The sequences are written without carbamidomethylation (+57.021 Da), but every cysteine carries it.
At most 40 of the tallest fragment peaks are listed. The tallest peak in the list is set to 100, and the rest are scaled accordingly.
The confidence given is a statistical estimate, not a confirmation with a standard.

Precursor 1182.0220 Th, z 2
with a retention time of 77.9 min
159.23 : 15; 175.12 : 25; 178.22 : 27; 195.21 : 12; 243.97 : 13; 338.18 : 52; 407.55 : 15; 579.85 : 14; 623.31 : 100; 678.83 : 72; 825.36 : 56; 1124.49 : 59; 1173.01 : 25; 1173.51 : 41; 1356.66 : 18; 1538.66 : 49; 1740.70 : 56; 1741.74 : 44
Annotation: 175.12 [y1] | 338.18 [y2] | 623.31 [y5] | 825.36 [y7] | 1356.66 [y11] | 678.83 [y11 2+] | 1124.49 [y18 2+] | 1538.66 [b12] | 1740.70 [b14] | 1173.01 [p-H2O 2+] | 1173.51 [p-NH3 2+]
Best match: DIYNQEEDLRFDSDVGEYR, probability 0.90
Formula: C101H147N27O39; Theoretical neutral mass: 2362.0349 Da; Precursor mass error: -2.3 ppm; Source protein: HLA class II histocompatibility antigen, DR beta 5 chain (HLA-DRB5, Q30154); Location: 59-77; Species: Homo sapiens; Measured neutral mass: 2362.029 Da; Order not fixed by the main ion series: I2-D8, L9-D12, S13-D14, V15-E17

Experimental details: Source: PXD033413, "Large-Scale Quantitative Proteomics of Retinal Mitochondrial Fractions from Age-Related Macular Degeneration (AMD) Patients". The biological source of the sample is Homo sapiens. Recorded for this sample: material: retinal pigment epithelium, organelle-enriched fraction; clinical group: early AMD (Minnesota Grading System stage 2). Proteolysis: trypsin. Data acquired on Orbitrap Fusion Lumos.